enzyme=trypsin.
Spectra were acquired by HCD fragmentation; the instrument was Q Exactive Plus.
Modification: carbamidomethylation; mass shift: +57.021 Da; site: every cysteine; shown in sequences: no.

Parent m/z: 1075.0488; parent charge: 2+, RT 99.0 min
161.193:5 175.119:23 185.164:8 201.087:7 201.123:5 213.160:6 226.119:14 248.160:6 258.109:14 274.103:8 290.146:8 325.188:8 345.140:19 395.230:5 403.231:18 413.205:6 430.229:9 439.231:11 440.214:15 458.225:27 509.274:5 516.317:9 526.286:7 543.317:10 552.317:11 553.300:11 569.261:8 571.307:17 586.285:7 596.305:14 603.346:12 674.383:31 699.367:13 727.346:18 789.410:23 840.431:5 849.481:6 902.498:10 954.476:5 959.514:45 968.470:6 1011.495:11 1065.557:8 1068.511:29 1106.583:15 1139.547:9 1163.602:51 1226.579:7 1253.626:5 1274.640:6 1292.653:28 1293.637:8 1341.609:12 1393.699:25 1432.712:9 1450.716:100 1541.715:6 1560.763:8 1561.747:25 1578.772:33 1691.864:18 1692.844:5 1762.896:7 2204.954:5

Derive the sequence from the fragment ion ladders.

A neutral mass of 2148.083 Da follows from the precursor at m/z 1075.0488 with charge 2+.

Here is the y series, read from the C-terminus and starting from water plus a proton (19.018):
y1 175.119: +156.101 = R
y2 290.146: +115.027 = D
y3 403.231: +113.085 = L/I
y4 516.317: +113.086 = L/I
y5 603.346: +87.029 = S
y6 674.383: +71.037 = A
y7 789.410: +115.027 = D
y8 902.498: +113.088 = L/I
y9 959.514: +57.016 = G
y10 1106.583: +147.069 = F
y11 1163.602: +57.019 = G
y12 1292.653: +129.051 = E
y13 1393.699: +101.046 = T
y14 1450.716: +57.017 = G
y15 1578.772: +128.056 = Q
y16 1691.864: +113.092 = L/I
y17 1762.896: +71.032 = A
From the final y ion to the whole peptide (MH+): 386.19 = a gap (residues unknown)

Beginning at a proton (1.007), read the b ions from the N-terminus:
b2 201.123: +200.116 = tentatively L/I + S, or T + V, order unknown
b(n) 458.225: +257.102 = tentatively A + W, or C(+57.02) + P, or E + Q, order unknown
b(n) 571.307: +113.082 = L/I
b(n) 699.367: +128.060 = Q

Between the cleavages of b 201.123 and y 1762.896, by the precursor mass: 186.08 = tentatively W, or A + D, or E + G, order unknown

These singly charged ions give only part of the sequence: <gap 200.116><gap 186.08>ALQGTEGFGLDASLLDR. Read L as L or I.

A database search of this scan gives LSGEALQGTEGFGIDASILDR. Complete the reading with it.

Gap 200.116 -> LS (200.116)
Gap 186.08 -> GE (186.064)
Total: 2148.070 Da calculated, 2148.083 Da from the precursor.

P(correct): 0.90
Identified fragments:
| m/z | ion |
|---|---|
| 175.12 | y1 |
| 201.09 | int(EA) |
| 201.12 | b2 |
| 258.11 | int(GEA) |
| 274.10 | int(SGE) |
| 290.15 | y2 |
| 345.14 | int(SGEA) |
| 403.23 | y3 |
| 430.23 | a5 |
| 440.21 | b5-H2O |
| 458.23 | b5 |
| 516.32 | y4 |
| 543.32 | a6 |
| 553.30 | b6-H2O |
| 571.31 | b6 |
| 603.35 | y5 |
| 674.38 | y6 |
| 699.37 | b7 |
| 789.41 | y7 |
| 902.50 | y8 |
| 959.51 | y9 |
| 968.47 | b10-H2O |
| 1106.58 | y10 |
| 1163.60 | y11 |
| 1274.64 | y12-H2O |
| 1292.65 | y12 |
| 1393.70 | y13 |
| 1432.71 | y14-H2O |
| 1450.72 | y14 |
| 1560.76 | y15-H2O |
| 1561.75 | y15-NH3 |
| 1578.77 | y15 |
| 1691.86 | y16 |
| 1762.90 | y17 |